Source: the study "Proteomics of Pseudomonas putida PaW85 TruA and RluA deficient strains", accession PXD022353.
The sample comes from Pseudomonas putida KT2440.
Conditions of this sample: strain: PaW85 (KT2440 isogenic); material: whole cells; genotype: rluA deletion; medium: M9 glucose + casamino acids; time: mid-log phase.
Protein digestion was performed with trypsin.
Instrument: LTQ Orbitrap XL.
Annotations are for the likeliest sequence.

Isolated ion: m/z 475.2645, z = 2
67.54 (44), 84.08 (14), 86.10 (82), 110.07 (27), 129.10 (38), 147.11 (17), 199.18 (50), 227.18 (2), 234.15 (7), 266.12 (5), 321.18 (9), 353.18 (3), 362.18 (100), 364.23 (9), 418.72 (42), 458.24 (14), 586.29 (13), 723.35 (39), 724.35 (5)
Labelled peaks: 147.11 -> y1 +K; 234.15 -> y2 +S; 321.18 -> y3 +S; 458.24 -> y4 +H; 586.29 -> y5 +Q; 723.35 -> y6 +H; 362.18 -> y6 2+; 418.72 -> y7 2+ +L; 227.18 -> b2 +IL; 364.23 -> b3 +H; 129.10 -> y1-H2O; 353.18 -> y6-H2O 2+; 199.18 -> a2; 266.12 -> int(HQ); 84.08 -> K-NH3 immonium; 86.10 -> L/I immonium; 110.07 -> H immonium
Best candidate: ILHQHSSK
Certainty: confident
Mass error: +0.4 ppm | Explained intensity: 91% | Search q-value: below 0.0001 | Protein match: Catalase-peroxidase (katG, Q88GQ0) | Species: Pseudomonas putida | Observed mass: 948.514 Da | Stretches of unproven order: none